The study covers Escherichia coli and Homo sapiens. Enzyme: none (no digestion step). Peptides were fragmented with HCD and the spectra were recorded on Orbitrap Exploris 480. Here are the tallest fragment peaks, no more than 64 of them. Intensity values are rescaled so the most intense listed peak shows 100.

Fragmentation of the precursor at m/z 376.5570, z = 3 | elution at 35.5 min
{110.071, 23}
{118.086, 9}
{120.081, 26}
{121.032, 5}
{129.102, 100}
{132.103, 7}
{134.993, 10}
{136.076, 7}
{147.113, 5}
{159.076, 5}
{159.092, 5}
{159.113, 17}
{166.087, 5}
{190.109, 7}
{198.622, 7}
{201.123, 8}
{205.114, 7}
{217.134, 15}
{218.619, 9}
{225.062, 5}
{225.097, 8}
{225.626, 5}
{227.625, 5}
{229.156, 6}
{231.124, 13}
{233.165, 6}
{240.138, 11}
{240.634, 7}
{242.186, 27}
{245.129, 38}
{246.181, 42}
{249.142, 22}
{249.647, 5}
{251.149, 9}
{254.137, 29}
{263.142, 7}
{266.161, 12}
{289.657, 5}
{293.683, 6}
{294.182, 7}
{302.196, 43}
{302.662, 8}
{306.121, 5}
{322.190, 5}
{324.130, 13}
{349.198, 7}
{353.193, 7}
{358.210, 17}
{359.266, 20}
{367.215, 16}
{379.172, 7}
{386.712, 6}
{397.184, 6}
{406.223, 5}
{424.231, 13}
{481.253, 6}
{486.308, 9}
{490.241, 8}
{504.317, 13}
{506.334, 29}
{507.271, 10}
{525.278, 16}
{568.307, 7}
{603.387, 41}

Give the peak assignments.
mz,ion
118.086,y1 +V
246.181,y2 +K
359.266,y3 +L
506.334,y4 +F
603.387,y5 +P
302.196,y5++
266.161,b2 +KH
353.193,b3 +S
424.231,b4 +A
525.278,b5 +T
263.142,b5++
229.156,y2-NH3
293.683,y5-NH3++
406.223,b4-H2O
507.271,b5-H2O
254.137,b5-H2O++
302.662,b6-H2O++
159.076,internal-SA
217.134,internal-PF-CO
225.097,internal-HS
242.186,internal-LK
245.129,internal-PF
358.210,internal-PFL
397.184,internal-HSAT
486.308,internal-PFLK
110.071,imm. H
120.081,imm. F

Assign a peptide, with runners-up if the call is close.
KHSATPFLKV [0.99]